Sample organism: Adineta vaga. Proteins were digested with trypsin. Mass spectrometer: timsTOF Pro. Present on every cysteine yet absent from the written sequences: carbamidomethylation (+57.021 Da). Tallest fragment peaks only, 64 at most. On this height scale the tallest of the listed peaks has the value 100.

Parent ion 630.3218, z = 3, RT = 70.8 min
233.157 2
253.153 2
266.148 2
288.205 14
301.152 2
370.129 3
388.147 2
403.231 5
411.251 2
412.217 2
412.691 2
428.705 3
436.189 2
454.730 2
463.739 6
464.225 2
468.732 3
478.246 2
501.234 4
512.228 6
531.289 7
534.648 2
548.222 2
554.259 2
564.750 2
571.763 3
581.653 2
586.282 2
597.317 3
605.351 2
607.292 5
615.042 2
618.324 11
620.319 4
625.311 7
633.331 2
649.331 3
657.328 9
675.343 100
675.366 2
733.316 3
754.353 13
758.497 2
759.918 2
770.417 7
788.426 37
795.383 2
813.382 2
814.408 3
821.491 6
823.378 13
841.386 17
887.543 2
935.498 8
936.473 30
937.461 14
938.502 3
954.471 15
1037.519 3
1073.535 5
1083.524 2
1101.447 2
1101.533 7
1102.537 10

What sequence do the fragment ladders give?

Precursor m/z 630.3218, charge 3+, neutral mass 1887.944 Da.

y series read C-terminus first; origin at water plus a proton (19.018):
y2 288.205: +269.187 = possibly L/I + R (order not shown)
y3 403.231: +115.026 = D
y4 531.289: +128.058 = Q
y5 618.324: +87.035 = S
y6 675.343: +57.019 = G
y7 788.426: +113.083 = L/I
y8 935.498: +147.072 = F
MH+ exceeds the last y ion by 953.45, corresponding to unidentified residues

b-ion ladder, read starting at the N-terminus, from a single proton (1.007):
b(n) 512.228: +511.221 = unidentified residues
b(n) 625.311: +113.083 = L/I
b(n) 754.353: +129.042 = E
b(n) 841.386: +87.033 = S
b(n) 954.471: +113.085 = L/I
b(n) 1101.533: +147.062 = F

That gives <gap 511.221>LESLFLGSQD<gap 269.187>; these steps do not settle the rest. L stands for leucine or isoleucine, which have the same mass.

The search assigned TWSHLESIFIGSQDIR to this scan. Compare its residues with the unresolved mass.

511.221 = TWSH (calculated 511.218)
269.187 = IR (calculated 269.185)
Its calculated mass is 1887.948 Da, and the precursor gives 1887.944.

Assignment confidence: 0.99
Assignments: y2 (288.205), y3 (403.231), y4 (531.289), y4^2 (266.148), y5 (618.324), y6 (675.343), y7 (788.426), y8 (935.498), b4 (512.228), b5 (625.311), b6 (754.353), b7 (841.386), b8 (954.471), b9 (1101.533), y5-NH3^2 (301.152), y6-H2O (657.328), y7-H2O (770.417), b7-H2O (823.378), b8-H2O^2 (468.732), b9-H2O (1083.524), a5 (597.317), internal-GSQD (388.147), b9 isotope (1102.537)